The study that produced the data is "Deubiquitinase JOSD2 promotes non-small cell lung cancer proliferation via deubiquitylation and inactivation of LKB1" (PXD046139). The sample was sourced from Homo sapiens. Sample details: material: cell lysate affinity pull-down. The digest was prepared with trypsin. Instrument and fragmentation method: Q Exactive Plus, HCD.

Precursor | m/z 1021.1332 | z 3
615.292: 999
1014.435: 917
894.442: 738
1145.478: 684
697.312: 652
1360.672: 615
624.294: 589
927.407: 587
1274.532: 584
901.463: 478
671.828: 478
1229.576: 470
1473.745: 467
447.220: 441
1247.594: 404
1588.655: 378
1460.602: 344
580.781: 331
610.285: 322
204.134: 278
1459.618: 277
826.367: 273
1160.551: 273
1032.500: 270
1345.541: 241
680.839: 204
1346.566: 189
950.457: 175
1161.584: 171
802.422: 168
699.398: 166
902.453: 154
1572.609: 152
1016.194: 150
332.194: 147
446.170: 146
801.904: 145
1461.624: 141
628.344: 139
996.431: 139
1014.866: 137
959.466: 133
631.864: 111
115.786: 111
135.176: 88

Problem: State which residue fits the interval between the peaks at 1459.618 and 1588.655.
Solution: The peaks are 129.037 apart, matching glutamate (E) with residue mass 129.043.

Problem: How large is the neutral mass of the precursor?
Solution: Mass (neutral) 3060.378 Da, computed as (m/z − 1.00728) × 3.

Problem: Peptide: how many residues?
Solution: Residues: 27.

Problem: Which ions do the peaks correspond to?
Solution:
y2	204.13
y3	332.19
int. NAEM	446.17
y4	447.22
b10++	580.78
y5	610.29
b11-H2O++	615.29
b11++	624.29
b12-H2O++	671.83
b12++	680.84
y6	697.31
b6	699.40
b14++	801.90
y7	826.37
b16++	894.44
b8	901.46
y8	927.41
b17-NH3++	950.46
y9-H2O	996.43
y9	1014.44
b9	1032.50
y10	1145.48
b10	1160.55
b11-H2O	1229.58
b11	1247.59
y11	1274.53
y12	1345.54
b12	1360.67
y13	1459.62
b13	1473.75
y14	1588.66

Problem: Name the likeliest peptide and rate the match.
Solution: RPNLFASDMQSLIENAEMSTESYDQGK [0.99]

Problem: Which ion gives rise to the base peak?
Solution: m/z 615.292 is b11-H2O++: the first 11 residues (RPNLFASDMQS), charge 2+ after loss of water.

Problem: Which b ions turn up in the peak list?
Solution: b6, b8, b9, b10, b11, b12, b13, b14 and b16.

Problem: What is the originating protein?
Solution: Nucleolar GTP-binding protein 2 (GNL2, Q13823), residues 152 to 178.

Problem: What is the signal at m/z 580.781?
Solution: The ion b10++ accounts for m/z 580.781: the first 10 residues (RPNLFASDMQ), charge 2+.